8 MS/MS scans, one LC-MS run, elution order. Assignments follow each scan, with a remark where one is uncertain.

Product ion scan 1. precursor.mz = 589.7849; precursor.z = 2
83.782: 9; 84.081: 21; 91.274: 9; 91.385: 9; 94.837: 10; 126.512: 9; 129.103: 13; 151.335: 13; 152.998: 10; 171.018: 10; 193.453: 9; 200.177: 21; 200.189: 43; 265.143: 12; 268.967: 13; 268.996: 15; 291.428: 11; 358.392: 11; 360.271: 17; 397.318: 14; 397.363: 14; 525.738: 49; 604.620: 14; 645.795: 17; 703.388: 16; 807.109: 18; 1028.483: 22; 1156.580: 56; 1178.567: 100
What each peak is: none
Proposed peptide: unassigned
Observed mass: 1177.555 Da

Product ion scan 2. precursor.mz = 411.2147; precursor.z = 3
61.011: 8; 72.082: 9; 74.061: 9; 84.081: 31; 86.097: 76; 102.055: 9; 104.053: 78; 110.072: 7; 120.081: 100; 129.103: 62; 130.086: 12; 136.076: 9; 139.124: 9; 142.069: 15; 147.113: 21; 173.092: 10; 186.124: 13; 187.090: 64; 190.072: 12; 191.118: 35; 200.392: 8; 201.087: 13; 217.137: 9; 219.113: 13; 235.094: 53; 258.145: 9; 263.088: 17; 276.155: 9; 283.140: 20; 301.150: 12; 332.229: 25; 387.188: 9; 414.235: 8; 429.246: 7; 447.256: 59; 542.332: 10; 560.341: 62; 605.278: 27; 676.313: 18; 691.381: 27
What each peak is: y1^2+ at 74.061, K-NH3 immonium at 84.081, E immonium at 102.055, y1-H2O at 129.103, y1-NH3 at 130.086, y1 at 147.113, a2 at 173.092, b2 at 201.087, y2-H2O at 258.145, y2 at 276.155, y3-H2O at 387.188, y5 at 605.278
Proposed peptide: AEAARKAEEEK, 85%
Modifications: none
Backbone bonds with an ion: 4 of 10
Observed mass: 1230.622 Da
Residues whose order the peaks leave open: A1-E2, A3-K6, A7-E9
Likely interfering peptide: MMLDGKK (2+, m/z 411.71): b2 at 263.088, y3 at 332.229, y4 at 447.256, y5 at 560.341, b6 at 676.313, y6 at 691.381

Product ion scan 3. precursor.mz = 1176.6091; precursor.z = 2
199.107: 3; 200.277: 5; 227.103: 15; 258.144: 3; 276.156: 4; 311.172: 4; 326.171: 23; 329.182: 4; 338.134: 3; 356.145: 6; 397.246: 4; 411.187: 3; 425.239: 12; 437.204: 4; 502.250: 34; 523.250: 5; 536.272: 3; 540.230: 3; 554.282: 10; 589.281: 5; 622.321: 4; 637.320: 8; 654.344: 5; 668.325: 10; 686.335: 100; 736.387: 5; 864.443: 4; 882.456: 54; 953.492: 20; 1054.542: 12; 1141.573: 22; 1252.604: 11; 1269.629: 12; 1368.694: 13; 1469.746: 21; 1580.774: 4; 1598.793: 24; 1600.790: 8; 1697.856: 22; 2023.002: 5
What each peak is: none
Proposed peptide: no reliable match
Observed mass: 2351.204 Da
Several fragments fit a peptide of similar m/z: ISQPEVVETVQSTAPVPSPEEK (2+, m/z 1176.11): y2 at 276.156, b3 at 329.182, y4 at 502.250, y5 at 589.281, b6 at 654.344, y6 at 686.335, b8 at 882.456, y9 at 953.492, y10 at 1054.542, y11 at 1141.573, y12 at 1269.629, y13 at 1368.694, b14 at 1469.746, y15 at 1598.793, y16 at 1697.856

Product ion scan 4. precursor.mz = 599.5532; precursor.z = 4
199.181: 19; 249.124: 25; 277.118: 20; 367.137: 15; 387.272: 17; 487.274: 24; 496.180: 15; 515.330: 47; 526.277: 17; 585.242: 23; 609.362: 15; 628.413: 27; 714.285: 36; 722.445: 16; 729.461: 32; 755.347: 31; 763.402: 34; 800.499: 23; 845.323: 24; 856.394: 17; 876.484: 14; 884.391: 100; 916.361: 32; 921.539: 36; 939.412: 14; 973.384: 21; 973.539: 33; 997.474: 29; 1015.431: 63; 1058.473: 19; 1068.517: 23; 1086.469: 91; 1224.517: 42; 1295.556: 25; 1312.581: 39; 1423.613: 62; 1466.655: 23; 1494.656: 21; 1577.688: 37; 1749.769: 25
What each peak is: none
Proposed peptide: unassigned
Observed mass: 2394.184 Da

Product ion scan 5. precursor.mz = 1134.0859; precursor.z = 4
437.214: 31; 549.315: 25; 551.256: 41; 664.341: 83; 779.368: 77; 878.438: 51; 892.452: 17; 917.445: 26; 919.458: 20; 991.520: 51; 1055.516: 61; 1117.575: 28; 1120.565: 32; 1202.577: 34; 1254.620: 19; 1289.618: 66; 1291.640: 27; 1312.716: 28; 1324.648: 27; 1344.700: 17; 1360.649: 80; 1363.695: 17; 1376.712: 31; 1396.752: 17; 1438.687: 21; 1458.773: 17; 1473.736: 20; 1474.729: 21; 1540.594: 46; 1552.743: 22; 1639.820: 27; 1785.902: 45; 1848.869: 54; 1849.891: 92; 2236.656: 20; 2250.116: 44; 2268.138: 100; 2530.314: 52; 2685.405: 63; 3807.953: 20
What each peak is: none
Proposed peptide: not identified
Observed mass: 4532.314 Da

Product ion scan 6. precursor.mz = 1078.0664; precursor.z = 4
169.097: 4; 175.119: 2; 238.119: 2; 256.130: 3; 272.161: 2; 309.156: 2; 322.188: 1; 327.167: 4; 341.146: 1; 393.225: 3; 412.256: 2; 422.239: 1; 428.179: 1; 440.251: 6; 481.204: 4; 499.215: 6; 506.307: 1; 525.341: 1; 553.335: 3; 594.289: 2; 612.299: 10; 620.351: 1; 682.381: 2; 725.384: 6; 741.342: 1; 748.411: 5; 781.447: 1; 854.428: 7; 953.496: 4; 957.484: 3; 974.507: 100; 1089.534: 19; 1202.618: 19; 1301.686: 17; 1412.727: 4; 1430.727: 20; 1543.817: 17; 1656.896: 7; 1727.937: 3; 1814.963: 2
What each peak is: none
Proposed peptide: not identified
Observed mass: 4308.236 Da
Several fragments fit a peptide of similar m/z: GDPASALLEVLDPEQNIAFR (2+, m/z 1078.06): y1 at 175.119, y2 at 322.188, b4 at 341.146, y3 at 393.225, b5 at 428.179, b6 at 499.215, y4 at 506.307, b7 at 612.299, y5 at 620.351, b8 at 725.384, y6 at 748.411, b9 at 854.428, b10 at 953.496, y8 at 974.507, y9 at 1089.534, y10 at 1202.618, y11 at 1301.686, y12 at 1430.727, y13 at 1543.817, y14 at 1656.896, y15 at 1727.937, y16 at 1814.963

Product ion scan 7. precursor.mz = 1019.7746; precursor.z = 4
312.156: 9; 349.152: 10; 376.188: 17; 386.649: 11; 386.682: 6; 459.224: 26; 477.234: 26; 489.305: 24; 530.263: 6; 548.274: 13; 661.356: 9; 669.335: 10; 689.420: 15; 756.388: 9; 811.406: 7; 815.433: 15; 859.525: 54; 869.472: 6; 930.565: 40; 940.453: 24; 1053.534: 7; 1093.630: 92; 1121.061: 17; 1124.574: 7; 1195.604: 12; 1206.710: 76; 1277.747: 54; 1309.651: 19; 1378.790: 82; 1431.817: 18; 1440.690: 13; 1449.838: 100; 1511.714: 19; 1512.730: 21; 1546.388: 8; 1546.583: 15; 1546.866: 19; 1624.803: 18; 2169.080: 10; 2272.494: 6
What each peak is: none
Proposed peptide: not identified
Observed mass: 4075.069 Da
Several fragments fit a peptide of similar m/z: FIDTIATAIYAGLSITQLK (2+, m/z 1020.08): b3 at 376.188, b4 at 477.234, y4 at 489.305, b6 at 661.356, y6 at 689.420, y8 at 859.525, y9 at 930.565, y10 at 1093.630, y11 at 1206.710, y12 at 1277.747, y13 at 1378.790, y14 at 1449.838

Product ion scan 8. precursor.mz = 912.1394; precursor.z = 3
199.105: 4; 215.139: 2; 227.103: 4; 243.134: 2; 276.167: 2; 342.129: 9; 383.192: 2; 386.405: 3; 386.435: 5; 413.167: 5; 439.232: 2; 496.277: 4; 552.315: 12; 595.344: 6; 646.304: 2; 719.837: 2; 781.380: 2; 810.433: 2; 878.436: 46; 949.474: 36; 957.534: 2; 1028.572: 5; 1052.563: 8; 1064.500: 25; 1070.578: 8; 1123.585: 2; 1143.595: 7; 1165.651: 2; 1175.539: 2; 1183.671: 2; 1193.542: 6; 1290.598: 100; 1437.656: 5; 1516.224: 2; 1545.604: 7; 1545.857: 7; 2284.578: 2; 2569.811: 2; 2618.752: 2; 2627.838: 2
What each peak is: none
Proposed peptide: none found
Observed mass: 2733.396 Da
Several fragments fit a peptide of similar m/z: ELGTLVQSIELLFPEDAPNDLYTR (3+, m/z 911.81): b2 at 243.134, y2 at 276.167, y3 at 439.232, y4 at 552.315, y6 at 781.380, y7 at 878.436, y8 at 949.474, y9 at 1064.500, b10 at 1070.578, y10 at 1193.542, y11 at 1290.598, y12 at 1437.656

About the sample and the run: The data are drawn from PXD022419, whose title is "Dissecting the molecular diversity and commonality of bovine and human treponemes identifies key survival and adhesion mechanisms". Sample details: organism: Treponema phagedenis; material: cell pellet. The protease here was trypsin. For these measurements the instrument was Q Exactive.